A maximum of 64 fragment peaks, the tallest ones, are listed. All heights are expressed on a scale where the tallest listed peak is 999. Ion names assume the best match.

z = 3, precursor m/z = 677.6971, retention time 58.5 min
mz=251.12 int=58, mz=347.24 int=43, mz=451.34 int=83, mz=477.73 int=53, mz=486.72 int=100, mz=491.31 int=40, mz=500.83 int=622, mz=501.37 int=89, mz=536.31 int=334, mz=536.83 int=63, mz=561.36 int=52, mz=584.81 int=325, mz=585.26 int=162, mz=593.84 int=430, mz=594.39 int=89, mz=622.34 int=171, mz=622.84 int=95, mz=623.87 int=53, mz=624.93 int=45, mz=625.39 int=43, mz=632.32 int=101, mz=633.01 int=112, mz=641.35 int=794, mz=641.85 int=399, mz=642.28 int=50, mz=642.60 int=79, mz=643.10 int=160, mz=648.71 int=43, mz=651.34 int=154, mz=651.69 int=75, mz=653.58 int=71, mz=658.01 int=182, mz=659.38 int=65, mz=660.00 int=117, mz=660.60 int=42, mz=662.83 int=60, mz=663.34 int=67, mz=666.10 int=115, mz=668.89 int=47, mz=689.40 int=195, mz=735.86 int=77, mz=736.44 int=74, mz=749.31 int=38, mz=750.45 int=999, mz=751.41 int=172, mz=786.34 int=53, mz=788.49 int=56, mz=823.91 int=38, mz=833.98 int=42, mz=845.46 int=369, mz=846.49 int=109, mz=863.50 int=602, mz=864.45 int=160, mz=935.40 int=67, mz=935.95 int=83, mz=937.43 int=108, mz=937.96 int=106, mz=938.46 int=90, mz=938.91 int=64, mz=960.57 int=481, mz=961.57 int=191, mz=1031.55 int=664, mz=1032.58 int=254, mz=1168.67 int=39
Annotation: b5 at 750.45, y12++ at 641.35, y10 at 1031.55, b7++ at 500.83, b6 at 863.50, y9 at 960.57, b9++ at 593.84, y8 at 845.46, b8++ at 536.31, y11++ at 584.81, y10 M+1 at 1032.58, y6 at 689.40, y9 M+1 at 961.57, b5 M+1 at 751.41, b10++ at 622.34, b6 M+1 at 864.45, y8 M+1 at 846.49, y12-H2O++ at 632.32, b12++ at 735.86, b11-H2O++ at 662.83, y7 at 788.49, b13++ at 786.34, y5 at 561.36, y3 at 347.24, b14-H2O++ at 833.98, b2 at 491.31
Hits:
1. [+304.2071]-SVSGDLHADGVQTLTAR, 99%
Mass error: -1.1 ppm
Intensity explained: 68%
Bond coverage: 11 of 16
Protein match: DUF4097 domain-containing protein (KY5_2565, A0A291Q7X3)
Residues: 155-171
Species: Streptomyces formicae
Residues the ladder does not order: S1-V2, S3-D5, T15-R17

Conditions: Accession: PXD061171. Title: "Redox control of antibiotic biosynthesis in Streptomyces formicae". Sample organism: Streptomyces formicae. Conditions of this sample: material: whole-cell biomass; medium: SFM agar; time: 5 days growth. For digestion, trypsin was used. MS2 spectra: CID, acquired on Orbitrap Eclipse. Expect fragment mass errors of up to 0.5 m/z.